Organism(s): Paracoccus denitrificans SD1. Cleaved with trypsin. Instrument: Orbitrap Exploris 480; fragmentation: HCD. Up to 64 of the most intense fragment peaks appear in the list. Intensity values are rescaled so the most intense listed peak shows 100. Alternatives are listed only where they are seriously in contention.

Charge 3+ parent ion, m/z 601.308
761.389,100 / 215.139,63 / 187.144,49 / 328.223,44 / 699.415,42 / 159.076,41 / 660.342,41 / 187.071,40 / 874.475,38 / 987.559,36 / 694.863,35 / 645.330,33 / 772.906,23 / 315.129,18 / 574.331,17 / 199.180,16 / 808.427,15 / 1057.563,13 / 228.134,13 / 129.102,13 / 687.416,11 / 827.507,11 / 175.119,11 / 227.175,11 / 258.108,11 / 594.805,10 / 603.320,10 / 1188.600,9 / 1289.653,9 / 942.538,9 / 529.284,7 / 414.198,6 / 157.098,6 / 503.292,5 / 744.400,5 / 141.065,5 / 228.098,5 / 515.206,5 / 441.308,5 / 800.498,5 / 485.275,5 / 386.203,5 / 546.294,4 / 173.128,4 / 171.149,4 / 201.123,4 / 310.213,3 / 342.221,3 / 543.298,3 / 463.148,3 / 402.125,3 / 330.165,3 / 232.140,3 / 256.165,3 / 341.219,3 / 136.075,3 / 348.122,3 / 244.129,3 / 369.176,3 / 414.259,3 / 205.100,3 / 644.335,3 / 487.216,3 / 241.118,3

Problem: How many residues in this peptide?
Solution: 17 residues.

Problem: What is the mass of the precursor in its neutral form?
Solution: 1800.902 Da, obtained as 3 × (m/z − 1.00728).

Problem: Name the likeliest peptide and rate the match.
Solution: DAAGVVTMDDKPSQVLR
Match confidence: 99%

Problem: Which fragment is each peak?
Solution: [(159.08, "a2"), (175.12, "y1"), (187.07, "b2"), (228.13, "internal-AGV"), (256.17, "internal-GVV"), (258.11, "b3"), (315.13, "b4"), (341.22, "internal-QVL"), (348.12, "internal-TMD"), (386.20, "a5"), (414.20, "b5"), (414.26, "y7++"), (463.15, "internal-TMDD"), (529.28, "y9++"), (594.81, "y10++"), (645.33, "y11++"), (694.86, "y12++"), (699.42, "y6"), (744.40, "y13++"), (772.91, "y14++"), (808.43, "y15++"), (827.51, "y7"), (942.54, "y8"), (1057.56, "y9"), (1188.60, "y10"), (1289.65, "y11")]
Probably co-isolated: TILITGGGSGIGR (2+), giving b2 215.14, y2 232.14, b3 328.22, b4 441.31, y7 603.32, y8 660.34, y9 761.39, y10 874.48, y11 987.56